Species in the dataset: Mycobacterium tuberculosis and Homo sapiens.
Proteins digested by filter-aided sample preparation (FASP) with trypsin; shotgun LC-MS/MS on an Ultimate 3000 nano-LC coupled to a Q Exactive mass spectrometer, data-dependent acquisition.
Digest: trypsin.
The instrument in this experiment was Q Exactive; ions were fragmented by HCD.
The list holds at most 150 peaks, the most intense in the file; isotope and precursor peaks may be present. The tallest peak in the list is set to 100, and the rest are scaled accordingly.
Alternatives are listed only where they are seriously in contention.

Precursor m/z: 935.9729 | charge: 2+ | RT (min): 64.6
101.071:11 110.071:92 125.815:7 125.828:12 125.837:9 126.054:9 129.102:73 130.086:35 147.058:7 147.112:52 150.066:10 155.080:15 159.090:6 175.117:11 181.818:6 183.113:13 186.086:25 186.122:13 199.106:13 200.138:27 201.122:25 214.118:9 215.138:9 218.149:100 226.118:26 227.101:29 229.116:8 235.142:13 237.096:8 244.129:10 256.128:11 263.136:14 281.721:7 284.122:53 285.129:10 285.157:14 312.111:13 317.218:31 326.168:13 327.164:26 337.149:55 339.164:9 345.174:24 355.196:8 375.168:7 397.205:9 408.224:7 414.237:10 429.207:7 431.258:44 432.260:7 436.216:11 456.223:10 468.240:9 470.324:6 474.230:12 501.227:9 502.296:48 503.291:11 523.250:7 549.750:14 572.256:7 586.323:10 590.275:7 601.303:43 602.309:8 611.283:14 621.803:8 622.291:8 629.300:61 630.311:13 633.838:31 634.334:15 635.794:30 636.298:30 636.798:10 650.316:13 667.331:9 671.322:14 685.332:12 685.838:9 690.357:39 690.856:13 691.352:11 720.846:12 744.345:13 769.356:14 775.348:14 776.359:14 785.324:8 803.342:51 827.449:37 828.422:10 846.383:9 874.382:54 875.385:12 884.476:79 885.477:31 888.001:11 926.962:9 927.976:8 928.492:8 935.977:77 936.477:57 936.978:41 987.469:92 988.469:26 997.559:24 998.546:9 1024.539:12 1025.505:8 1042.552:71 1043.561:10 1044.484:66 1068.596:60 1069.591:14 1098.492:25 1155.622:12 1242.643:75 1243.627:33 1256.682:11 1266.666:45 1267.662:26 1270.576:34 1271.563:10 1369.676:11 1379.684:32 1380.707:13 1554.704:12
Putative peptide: GSVTFHC(pam)ALGPEVANVAK
Confidence: 0.90
Close rivals: none found
Mods: propionamide on C7 | Molecular formula: C82H131N23O25S | Intensity explained: 70% | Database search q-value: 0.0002 | Source protein: Polymeric immunoglobulin receptor (PIGR, P01833) | Organism: Homo sapiens | Measured neutral mass: 1869.931 Da
Matched peaks: [(218.149, "y2"), (987.469, "b9"), (110.071, "Imm-H"), (884.476, "y9"), (935.977, "prec^2"), (1242.643, "y12"), (129.102, "y1-18"), (1044.484, "b10"), (629.300, "b6"), (1068.596, "y11"), (936.477, "prec^2 13C"), (874.382, "b8"), (284.122, "int. GPE"), (147.112, "y1"), (803.342, "b7"), (502.296, "y5"), (431.258, "y4"), (601.303, "a6"), (936.978, "prec^2 13C2"), (690.357, "y13^2"), (827.449, "y8"), (130.086, "y1-17"), (1270.576, "b12"), (1379.684, "y13"), (885.477, "y9 13C"), (317.218, "y3"), (635.794, "b12^2"), (636.298, "b12^2 13C"), (227.101, "int. PE"), (200.138, "y2-18"), (226.118, "b3-18"), (988.469, "b9 13C"), (327.164, "b4-18"), (201.122, "y2-17"), (186.086, "int. AN"), (997.559, "y10"), (345.174, "b4"), (155.080, "int. GP"), (611.283, "b6-18"), (775.348, "a7"), (1069.591, "y11 13C"), (769.356, "b15-17^2"), (312.111, "int. HC(pam)"), (199.106, "int. PE-28"), (326.168, "int. PEV"), (186.122, "int. NV-28"), (690.856, "y13^2 13C"), (720.846, "b14^2"), (685.332, "b13^2"), (474.230, "b5-18"), (875.385, "b8 13C"), (691.352, "y13^2 13C2"), (414.237, "y4-17"), (636.798, "b12^2 13C2"), (244.129, "b3"), (685.838, "b13^2 13C"), (214.118, "int. NV"), (846.383, "a8"), (397.205, "int. LGPE"), (926.962, "prec-18^2"), (229.116, "int. EV"), (785.324, "b7-18"), (602.309, "a6 13C"), (432.260, "y4 13C")]